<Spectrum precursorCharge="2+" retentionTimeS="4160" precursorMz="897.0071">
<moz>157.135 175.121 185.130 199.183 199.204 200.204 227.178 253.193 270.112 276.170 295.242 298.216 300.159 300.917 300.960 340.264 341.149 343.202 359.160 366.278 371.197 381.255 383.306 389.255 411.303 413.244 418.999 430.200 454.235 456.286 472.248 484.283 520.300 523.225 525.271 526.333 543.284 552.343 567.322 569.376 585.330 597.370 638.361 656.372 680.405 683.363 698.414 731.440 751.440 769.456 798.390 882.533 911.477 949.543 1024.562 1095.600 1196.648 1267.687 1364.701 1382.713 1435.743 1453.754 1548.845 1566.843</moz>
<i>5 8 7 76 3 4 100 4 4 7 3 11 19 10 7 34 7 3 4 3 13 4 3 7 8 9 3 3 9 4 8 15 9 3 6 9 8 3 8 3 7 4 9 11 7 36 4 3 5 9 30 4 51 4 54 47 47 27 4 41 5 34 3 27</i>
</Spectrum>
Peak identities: 175.121 [y1 +R]; 276.170 [y2 +T]; 389.255 [y3 +L]; 520.300 [y4 +M]; 683.363 [y5 +Y]; 798.390 [y6 +D]; 911.477 [y7 +I]; 1024.562 [y8 +I]; 1095.600 [y9 +A]; 1196.648 [y10 +T]; 1267.687 [y11 +A]; 1382.713 [y12 +D]; 1453.754 [y13 +A]; 1566.843 [y14 +L]; 227.178 [b2 +II]; 340.264 [b3 +L]; 411.303 [b4 +A]; 526.333 [b5 +D]; 597.370 [b6 +A]; 698.414 [b7 +T]; 769.456 [b8 +A]; 882.533 [b9 +I]; 1364.701 [y12-H2O]; 1435.743 [y13-H2O]; 680.405 [b7-H2O]; 751.440 [b8-H2O]; 199.183 [a2]; 383.306 [a4]; 569.376 [a6]; 157.135 [internal LA-CO]; 185.130 [internal LA]; 298.216 [internal ILA]; 300.159 [internal LAD]; 359.160 [internal ADAT]; 371.197 [internal LADA]; 413.244 [internal ILAD]; 523.225 [internal IDYM]
Candidates:
- IILADATAIIDYMLTR (confident)
Modifications: none
Precursor mass error: +10.7 ppm
Matched intensity: 83%
Cleavages seen: 14 of 15
Neutral mass: 1792.000 Da

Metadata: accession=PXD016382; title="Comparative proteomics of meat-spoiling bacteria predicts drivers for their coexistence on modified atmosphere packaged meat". Peptides were generated by digestion with trypsin. Instrument: Q Exactive HF-X (fragmentation by HCD).